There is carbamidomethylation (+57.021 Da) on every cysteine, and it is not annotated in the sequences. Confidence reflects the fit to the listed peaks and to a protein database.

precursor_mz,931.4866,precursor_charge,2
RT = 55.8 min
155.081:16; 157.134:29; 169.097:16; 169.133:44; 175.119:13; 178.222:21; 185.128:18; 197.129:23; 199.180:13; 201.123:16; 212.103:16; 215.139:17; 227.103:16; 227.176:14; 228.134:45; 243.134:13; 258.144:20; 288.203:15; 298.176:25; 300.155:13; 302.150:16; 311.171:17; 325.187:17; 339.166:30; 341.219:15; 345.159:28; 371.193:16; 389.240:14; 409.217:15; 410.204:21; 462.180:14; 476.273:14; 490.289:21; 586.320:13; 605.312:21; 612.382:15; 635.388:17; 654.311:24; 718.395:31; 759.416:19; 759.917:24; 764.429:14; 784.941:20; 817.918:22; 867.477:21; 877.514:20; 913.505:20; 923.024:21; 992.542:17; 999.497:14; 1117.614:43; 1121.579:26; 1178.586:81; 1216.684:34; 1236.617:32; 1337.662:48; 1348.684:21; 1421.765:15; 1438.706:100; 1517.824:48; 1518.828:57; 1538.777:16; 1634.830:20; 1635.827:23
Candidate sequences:
1) AICPGFVNTAILESIEK [high]
Mods: only the fixed ones
Chemical formula: C83H136N20O26S
Mass error: -3.7 ppm
Matched intensity: 28%
Cleavages seen: 8 of 16
Neutral mass: 1860.959 Da
Residues the ladder does not order: A1-I2, P4-F6, N8-I11, I15-K17
Assigned peaks: y_14 13C = 1518.83; y_14 = 1517.82; y_10 = 1117.61; y_11 = 1216.68; y_6 = 718.40; a_2 = 157.13; b_3 = 345.16; y_14²⁺ 13C = 759.92; y_5 = 605.31; y_2-H2O = 258.14; y_14²⁺ = 759.42; b_2 = 185.13; internal PGF = 302.15; internal CPGF = 462.18; y_4 = 476.27; y_3 = 389.24
Another precursor seems to contribute: LNPVTTDEDLEIIFSR [z=2] - y_1 = 175.12; b_2 = 228.13; b_3 = 325.19; y_3 = 409.22; y_5 = 635.39; y_6 = 764.43; y_7 = 877.51; y_8 = 992.54; y_9 = 1121.58; y_10 = 1236.62; y_11 = 1337.66; y_12 = 1438.71; y_14 = 1634.83

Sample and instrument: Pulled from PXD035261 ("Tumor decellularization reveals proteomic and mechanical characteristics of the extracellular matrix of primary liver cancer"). The sample is from Homo sapiens. Digest: trypsin. Acquired on Orbitrap Fusion Lumos with HCD.